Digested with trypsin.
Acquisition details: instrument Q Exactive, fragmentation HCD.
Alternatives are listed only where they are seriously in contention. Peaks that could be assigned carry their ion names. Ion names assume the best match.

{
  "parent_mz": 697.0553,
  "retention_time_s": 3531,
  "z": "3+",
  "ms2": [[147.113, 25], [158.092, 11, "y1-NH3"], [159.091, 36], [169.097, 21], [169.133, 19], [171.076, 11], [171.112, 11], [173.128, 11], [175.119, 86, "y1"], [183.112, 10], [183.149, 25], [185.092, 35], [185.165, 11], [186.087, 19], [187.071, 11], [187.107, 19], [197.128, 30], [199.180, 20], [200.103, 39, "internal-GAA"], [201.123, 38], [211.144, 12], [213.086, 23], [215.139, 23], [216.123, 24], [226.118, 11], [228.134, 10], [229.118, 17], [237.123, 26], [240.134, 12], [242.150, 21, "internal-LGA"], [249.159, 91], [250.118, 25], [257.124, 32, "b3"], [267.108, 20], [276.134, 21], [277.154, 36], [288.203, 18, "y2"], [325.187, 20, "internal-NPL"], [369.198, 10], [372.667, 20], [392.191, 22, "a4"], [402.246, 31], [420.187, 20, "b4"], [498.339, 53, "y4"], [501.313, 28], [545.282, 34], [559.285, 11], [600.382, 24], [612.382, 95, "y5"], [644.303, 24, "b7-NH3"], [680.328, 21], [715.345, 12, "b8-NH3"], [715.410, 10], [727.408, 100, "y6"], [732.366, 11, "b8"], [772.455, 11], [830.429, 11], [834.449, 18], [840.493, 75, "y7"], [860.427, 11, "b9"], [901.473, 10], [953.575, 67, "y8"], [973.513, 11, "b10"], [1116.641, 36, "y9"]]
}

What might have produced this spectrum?
AANYLGAAQLYLLDNPLLR
Reliability: 99%

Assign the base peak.
At m/z 727.408 the ion is y6, which denotes the last 6 residues (DNPLLR), charge 1+.